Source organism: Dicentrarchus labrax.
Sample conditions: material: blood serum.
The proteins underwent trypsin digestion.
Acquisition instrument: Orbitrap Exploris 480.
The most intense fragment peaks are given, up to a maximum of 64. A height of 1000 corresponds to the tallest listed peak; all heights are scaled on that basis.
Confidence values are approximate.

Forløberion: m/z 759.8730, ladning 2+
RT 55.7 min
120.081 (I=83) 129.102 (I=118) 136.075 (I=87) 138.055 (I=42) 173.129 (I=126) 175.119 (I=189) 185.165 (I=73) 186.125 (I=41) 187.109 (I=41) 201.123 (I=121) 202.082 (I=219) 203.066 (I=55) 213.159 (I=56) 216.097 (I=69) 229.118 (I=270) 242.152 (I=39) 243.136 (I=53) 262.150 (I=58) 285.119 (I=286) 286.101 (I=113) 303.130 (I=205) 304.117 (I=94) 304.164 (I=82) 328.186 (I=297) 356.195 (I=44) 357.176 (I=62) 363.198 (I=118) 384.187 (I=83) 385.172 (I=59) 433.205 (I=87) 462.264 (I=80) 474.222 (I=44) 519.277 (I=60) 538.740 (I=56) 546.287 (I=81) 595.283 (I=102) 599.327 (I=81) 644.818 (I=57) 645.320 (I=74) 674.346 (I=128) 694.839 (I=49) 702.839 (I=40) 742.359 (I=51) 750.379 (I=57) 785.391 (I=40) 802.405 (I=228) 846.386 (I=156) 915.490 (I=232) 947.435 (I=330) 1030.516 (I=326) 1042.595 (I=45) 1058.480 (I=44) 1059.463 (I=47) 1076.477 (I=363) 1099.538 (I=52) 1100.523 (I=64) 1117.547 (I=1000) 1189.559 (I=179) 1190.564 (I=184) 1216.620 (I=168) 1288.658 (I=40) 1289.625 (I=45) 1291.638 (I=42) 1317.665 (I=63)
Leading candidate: SNTVSDLQQLEER
Confidence: 99%
PTMs: none
Formula: C61H103N19O26
Calculated mass: 1517.7322 Da
Precursor error: -0.5 ppm
Matched intensity: 57%
Bond coverage: 11 of 12
Protein match: Serpin peptidase inhibitor, clade G (C1 inhibitor), member 1 (serping1, A0A8C4IUI1)
Protein's organism: Dicentrarchus labrax
Order not fixed by the main ion series: S1-N2
Fragment assignments: 173.129 [int. TV-CO], 175.119 [y1], 187.109 [int. VS], 201.123 [int. TV], 202.082 [b2], 203.066 [int. SD], 216.097 [int. NT], 229.118 [int. DL], 242.152 [int. LQ], 243.136 [int. LE], 285.119 [b3-H2O], 286.101 [b3-NH3], 303.130 [b3], 304.164 [y2], 357.176 [int. DLQ], 384.187 [b4-H2O], 385.172 [b4-NH3], 433.205 [y3], 546.287 [y4], 674.346 [y5], 802.405 [y6], 915.490 [y7], 1030.516 [y8], 1099.538 [y9-H2O], 1100.523 [y9-NH3], 1117.547 [y9], 1216.620 [y10], 1317.665 [y11]